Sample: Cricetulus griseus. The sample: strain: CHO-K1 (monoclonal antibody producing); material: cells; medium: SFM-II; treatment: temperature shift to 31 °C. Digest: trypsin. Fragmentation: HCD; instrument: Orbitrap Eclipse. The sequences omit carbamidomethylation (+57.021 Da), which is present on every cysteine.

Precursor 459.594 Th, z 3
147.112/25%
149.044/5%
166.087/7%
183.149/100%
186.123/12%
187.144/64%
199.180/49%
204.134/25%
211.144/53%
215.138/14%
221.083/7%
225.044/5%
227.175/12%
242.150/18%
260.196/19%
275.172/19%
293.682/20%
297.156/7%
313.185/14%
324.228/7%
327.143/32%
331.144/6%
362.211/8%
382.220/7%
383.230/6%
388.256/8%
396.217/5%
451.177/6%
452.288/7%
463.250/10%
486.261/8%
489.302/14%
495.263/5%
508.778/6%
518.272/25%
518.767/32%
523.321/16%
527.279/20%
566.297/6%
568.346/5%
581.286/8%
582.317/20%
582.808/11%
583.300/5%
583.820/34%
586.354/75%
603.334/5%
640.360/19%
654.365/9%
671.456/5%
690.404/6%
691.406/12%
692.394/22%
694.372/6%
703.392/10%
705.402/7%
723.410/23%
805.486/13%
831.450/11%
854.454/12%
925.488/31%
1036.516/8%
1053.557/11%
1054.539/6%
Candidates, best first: {"PLIQAMHPTLAGK": "almost certain, 99%"}
Molecular formula: C62H105N17O16S; Intensity explained: 77%; Bond coverage: 12 of 12; Precursor neutral mass: 1375.760 Da
What each peak is:
ion	m/z
y1+	147.11
y2+	204.13
y3+	275.17
y4+	388.26
y5+	489.30
y6+	586.35
y6++	293.68
y7+	723.41
y7++	362.21
y8+	854.45
y9+	925.49
y9++	463.25
y10+	1053.56
y10++	527.28
y11++	583.82
y12++	640.36
b2+	211.14
b3+	324.23
b4+	452.29
b5+	523.32
b6+	654.37
b7++	396.22
b9++	495.26
y2-H2O+	186.12
y6-H2O+	568.35
y7-H2O+	705.40
y10-NH3+	1036.52
y10-H2O++	518.27
y10-NH3++	518.77
b9-H2O++	486.26
a2+	183.15
internal TL-CO	187.14
internal LI-CO	199.18
internal TL	215.14
internal LI	227.18
internal IQ	242.15
internal IQA	313.19
internal QAM	331.14
internal PTLA	383.23